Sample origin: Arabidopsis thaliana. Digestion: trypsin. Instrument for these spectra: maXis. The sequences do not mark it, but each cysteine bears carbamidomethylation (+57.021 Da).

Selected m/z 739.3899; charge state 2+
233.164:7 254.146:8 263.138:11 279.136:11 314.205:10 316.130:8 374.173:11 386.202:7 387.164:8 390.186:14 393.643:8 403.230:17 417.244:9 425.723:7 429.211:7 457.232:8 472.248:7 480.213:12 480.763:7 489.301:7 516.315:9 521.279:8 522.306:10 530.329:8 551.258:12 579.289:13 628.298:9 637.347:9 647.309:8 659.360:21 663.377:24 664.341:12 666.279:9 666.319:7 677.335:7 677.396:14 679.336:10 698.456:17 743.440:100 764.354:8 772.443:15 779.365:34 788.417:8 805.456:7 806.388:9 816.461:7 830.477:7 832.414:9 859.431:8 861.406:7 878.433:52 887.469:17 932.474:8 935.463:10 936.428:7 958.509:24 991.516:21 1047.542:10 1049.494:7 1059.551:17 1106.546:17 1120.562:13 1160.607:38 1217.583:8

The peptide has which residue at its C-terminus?
Arginine, symbol R.

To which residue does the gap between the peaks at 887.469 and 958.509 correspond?
The distance between the peaks is 71.040, which fits the residue mass of alanine (A), 71.037.

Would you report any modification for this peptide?
No, none to report.

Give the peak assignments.
521.28 (y9-H2O++) | 522.31 (y4+) | 637.35 (y11++) | 659.36 (y5+) | 772.44 (y6+) | 887.47 (y7+) | 958.51 (y8+) | 1059.55 (y9+) | 1160.61 (y10+)

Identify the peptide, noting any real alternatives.
GFLTTADIHSLFR
Match confidence: 99%
Close rivals: none close

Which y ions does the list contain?
y4, y5, y6, y7, y8, y9, y10 and y11.

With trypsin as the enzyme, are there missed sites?
No missed cleavages.

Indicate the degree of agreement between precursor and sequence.
From the calculated m/z, 739.3935, an error of -4.9 ppm follows.

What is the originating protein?
Probable serine/threonine-protein phosphatase 2A regulatory subunit B'' subunit TON2 (TON2, Q9FEE2), residues 387 to 399 (shared; other genes: 1).